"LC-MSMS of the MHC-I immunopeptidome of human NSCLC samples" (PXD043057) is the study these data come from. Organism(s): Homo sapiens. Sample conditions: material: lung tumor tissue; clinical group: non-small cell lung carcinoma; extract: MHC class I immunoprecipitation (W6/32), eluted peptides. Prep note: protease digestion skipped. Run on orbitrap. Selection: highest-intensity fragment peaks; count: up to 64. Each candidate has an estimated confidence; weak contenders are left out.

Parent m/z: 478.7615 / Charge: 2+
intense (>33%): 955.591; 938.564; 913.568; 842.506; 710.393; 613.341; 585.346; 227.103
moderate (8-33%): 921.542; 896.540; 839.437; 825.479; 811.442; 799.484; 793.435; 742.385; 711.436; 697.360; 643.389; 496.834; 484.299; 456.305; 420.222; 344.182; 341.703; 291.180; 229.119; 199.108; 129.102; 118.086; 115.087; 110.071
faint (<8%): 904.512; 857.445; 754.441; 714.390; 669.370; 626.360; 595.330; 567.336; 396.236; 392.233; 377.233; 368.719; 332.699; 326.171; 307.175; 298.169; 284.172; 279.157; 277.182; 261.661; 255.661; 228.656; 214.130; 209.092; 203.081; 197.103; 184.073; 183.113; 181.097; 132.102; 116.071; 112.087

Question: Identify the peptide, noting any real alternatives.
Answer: GRKAAEPEV, 99%

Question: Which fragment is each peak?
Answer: imm. R-NH3 (112.087); y1 (118.086); b2-NH3 (197.103); b2 (214.130); y2-H2O (229.119); b6-H2O++ (298.169); b6++ (307.175); y3-H2O (326.171); y3 (344.182); b4-NH3 (396.236); b8++ (420.222); a5 (456.305); b5 (484.299); a6 (585.346); b6-H2O (595.330); b6 (613.341); b7 (710.393); a8 (811.442); b8 (839.437)

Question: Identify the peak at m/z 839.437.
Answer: The peak at m/z 839.437 is assigned to b8, which represents the first 8 residues (GRKAAEPE), charge 1+.

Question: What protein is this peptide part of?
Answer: Uncharacterized protein KIAA0930 (KIAA0930, Q6ICG6), residues 70 to 78.